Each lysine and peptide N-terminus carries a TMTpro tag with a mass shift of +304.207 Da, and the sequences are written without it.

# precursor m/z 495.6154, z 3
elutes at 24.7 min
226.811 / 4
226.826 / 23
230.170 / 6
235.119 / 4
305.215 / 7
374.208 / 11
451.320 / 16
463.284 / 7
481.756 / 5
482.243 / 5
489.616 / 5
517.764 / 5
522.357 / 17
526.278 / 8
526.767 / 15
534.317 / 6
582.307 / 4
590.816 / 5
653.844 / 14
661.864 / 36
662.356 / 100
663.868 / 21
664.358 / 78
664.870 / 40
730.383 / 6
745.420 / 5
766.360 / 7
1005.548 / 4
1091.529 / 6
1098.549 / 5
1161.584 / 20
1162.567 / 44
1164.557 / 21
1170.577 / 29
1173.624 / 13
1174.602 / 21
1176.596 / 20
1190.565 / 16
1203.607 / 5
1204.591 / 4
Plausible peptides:
* NGRDSEAK (90%)
Chemical formula: C49[13C]14H107N15[15N]4O21
Precursor mass error: +0.2 ppm
Intensity explained: 11%
Cleavages seen: 3 of 7
Measured neutral mass: 1483.824 Da
Fragment matches:
451.320,y1
522.357,y2
374.208,b4++
482.243,b6++
517.764,b7++
730.383,b4-NH3
489.616,prec-H2O+++
305.215,tag ion

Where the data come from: The proteins were cleaved with trypsin. The data come from Orbitrap Fusion Lumos.